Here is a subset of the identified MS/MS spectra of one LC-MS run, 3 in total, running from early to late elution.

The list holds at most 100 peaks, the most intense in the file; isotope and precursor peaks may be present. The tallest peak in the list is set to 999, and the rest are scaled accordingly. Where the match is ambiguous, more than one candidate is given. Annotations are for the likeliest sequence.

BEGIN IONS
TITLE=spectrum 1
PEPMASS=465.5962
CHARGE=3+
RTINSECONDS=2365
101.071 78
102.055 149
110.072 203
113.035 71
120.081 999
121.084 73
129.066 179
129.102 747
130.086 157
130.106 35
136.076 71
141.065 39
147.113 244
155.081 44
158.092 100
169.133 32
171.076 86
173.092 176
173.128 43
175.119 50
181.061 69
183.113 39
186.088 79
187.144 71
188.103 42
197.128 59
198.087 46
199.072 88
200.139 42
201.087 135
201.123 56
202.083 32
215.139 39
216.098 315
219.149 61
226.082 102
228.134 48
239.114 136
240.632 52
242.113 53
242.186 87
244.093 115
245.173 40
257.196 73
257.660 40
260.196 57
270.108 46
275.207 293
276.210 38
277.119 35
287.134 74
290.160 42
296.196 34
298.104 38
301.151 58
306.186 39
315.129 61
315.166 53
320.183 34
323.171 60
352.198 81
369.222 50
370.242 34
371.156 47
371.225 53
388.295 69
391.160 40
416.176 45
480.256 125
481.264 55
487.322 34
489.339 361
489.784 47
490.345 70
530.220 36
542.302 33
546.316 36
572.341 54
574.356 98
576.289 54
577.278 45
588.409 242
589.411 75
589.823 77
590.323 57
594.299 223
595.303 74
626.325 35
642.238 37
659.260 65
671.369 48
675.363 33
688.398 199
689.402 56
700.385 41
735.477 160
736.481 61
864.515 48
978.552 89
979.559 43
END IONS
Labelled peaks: y1 +K (147.113), y2 +L (260.196), y4 +VQ (487.322), y5 +S (574.356), y6 +N (688.398), b2 +HT (239.114), b3 +L (352.198), b4 +Q (480.256), b4^2+ (240.632), b5 +N (594.299), y1-H2O (129.102), y1-NH3 (130.086), y2-H2O (242.186), y3-H2O (370.242), y3-NH3 (371.225), y6-NH3 (671.369), b5-H2O (576.289), b5-NH3 (577.278), immonium Q (101.071), immonium H (110.072), y1-H2O isotope (130.106), b4 isotope (481.264), b5 isotope (595.303), y6 isotope (689.402)
Interpretation: HTLQNINSVQLK
How sure: 0.99
Modifications: none
Monoisotopic mass: 1393.7678 Da
Error: -0.7 ppm
Share of listed intensity explained: 31%
Backbone bonds with an ion: 9 of 11

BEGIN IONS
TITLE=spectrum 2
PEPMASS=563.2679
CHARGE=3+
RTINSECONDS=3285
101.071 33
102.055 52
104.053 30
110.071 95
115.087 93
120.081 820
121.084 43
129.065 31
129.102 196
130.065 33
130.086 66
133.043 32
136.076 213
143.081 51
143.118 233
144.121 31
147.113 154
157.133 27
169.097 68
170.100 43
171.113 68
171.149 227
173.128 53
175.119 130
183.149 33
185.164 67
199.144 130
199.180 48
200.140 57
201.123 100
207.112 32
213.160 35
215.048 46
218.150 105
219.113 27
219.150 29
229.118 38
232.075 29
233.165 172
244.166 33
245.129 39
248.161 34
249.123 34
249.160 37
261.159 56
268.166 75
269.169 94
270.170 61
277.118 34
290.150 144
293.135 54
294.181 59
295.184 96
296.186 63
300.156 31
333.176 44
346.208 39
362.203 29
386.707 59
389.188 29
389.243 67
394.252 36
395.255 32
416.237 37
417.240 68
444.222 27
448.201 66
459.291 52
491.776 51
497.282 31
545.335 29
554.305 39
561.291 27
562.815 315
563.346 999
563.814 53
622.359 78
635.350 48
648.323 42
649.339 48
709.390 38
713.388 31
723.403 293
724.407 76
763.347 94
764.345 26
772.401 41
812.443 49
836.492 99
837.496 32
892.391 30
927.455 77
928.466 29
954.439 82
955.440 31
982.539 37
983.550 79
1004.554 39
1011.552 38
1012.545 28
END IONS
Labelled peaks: y1 +K (147.113), y2 +A (218.150), y3 +D (333.176), y4 +D (448.201), y5 +I (561.291), y6 +S (648.323), y7 +D (763.347), y8 +E (892.391), b3 +MKE (389.188), b5 +LF (649.339), y1-H2O (129.102), y1-NH3 (130.086), y2-H2O (200.140), y2-NH3 (201.123), immonium E (102.055), immonium M (104.053), immonium F (120.081), immonium F isotope (121.084), y7 isotope (764.345)
Interpretation: MKELFFEDSIDDAK
How sure: 0.99
Modifications: none
Monoisotopic mass: 1686.7811 Da
Error: +0.5 ppm
Share of listed intensity explained: 24%
Backbone bonds with an ion: 10 of 13

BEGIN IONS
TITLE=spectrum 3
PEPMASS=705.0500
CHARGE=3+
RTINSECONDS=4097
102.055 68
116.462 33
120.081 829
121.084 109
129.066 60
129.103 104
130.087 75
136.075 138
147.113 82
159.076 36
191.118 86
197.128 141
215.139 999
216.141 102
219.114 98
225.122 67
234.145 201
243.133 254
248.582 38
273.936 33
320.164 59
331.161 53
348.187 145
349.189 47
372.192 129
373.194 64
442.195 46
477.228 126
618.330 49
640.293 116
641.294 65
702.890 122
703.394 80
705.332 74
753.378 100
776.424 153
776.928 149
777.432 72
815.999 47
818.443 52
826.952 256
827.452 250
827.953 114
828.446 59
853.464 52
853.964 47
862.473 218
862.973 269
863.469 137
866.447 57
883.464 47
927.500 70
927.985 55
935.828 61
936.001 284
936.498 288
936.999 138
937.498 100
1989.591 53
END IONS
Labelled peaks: y1 +K (147.113), y2 +S (234.145), y3 +N (348.187), y4 +E (477.228), y5 +Y (640.293), y6 +L (753.378), y7 +L (866.447), y12^2+ (702.890), y13^2+ +F (776.424), y14^2+ +T (826.952), y15^2+ +A (862.473), y16^2+ +F (936.001), b2 +EI (243.133), b15^2+ (883.464), y1-H2O (129.103), y1-NH3 (130.087), y3-NH3 (331.161), y14-NH3^2+ (818.443), y15-H2O^2+ (853.464), y16-NH3^2+ (927.500), b2-H2O (225.122), b3-H2O (372.192), a1 (102.055), a2 (215.139), FA-CO internal (191.118), FA internal (219.114), immonium F (120.081), immonium Y (136.075), immonium F isotope (121.084), a2 isotope (216.141), y3 isotope (349.189), b3-H2O isotope (373.194), y5 isotope (641.294), y12^2+ isotope (703.394), y13^2+ isotope (776.928), y13^2+ 2nd isotope (777.432), y14^2+ isotope (827.452), y14^2+ 2nd isotope (827.953), y15-H2O^2+ isotope (853.964), y15^2+ isotope (862.973), y15^2+ 2nd isotope (863.469), y16^2+ isotope (936.498), y16^2+ 2nd isotope (936.999), y16^2+ 3rd isotope (937.498)
Interpretation: EIFATFTRPLALLYENSK
How sure: 0.99
Modifications: none
Monoisotopic mass: 2112.1255 Da
Error: +1.2 ppm
Share of listed intensity explained: 89%
Backbone bonds with an ion: 12 of 17

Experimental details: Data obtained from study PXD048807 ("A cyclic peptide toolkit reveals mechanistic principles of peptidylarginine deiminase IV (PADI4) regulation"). The sample material stems from Mus musculus. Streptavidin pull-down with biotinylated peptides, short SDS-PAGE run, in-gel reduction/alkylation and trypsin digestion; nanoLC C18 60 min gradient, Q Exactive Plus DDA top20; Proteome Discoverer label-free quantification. Recorded for this sample: strain: E14 mouse embryonic stem cells; material: cell lysate; genotype: stable expression of human PADI4; extract: cyclic peptide pull-down. Cleaved with trypsin. Fragmentation | HCD.